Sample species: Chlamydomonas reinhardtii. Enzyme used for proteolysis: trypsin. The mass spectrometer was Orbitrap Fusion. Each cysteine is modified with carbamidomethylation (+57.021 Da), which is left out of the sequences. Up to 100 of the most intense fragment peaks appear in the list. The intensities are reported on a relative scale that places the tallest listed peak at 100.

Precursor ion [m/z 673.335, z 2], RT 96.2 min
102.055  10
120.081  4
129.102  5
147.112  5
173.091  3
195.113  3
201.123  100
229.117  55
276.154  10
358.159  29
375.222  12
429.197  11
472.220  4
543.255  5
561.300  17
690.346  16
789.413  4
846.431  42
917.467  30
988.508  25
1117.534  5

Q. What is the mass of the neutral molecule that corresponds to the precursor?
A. That works out to 1344.655 Da: (m/z − 1.00728) × 2.

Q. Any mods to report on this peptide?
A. Negative.

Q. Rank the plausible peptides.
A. DLEAAGVEWVEK
Conf.: near certain

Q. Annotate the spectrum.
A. 201.123 is a2, 229.117 is b2, 846.431 is y7, 917.467 is y8, 358.159 is b3, 988.508 is y9, 561.300 is y4, 690.346 is y5, 375.222 is y3, 429.197 is b4, 276.154 is y2, 102.055 is imm. E, 147.112 is y1, 129.102 is y1-H2O, 789.413 is y6, 472.220 is internal GVEW

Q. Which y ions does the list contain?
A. y1, y2, y3, y4, y5, y6, y7, y8 and y9.

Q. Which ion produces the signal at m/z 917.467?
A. It is y8 at m/z 917.467: the last 8 residues (AGVEWVEK), charge 1+.

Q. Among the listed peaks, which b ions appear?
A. b2, b3 and b4.

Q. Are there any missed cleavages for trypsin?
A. No site was missed.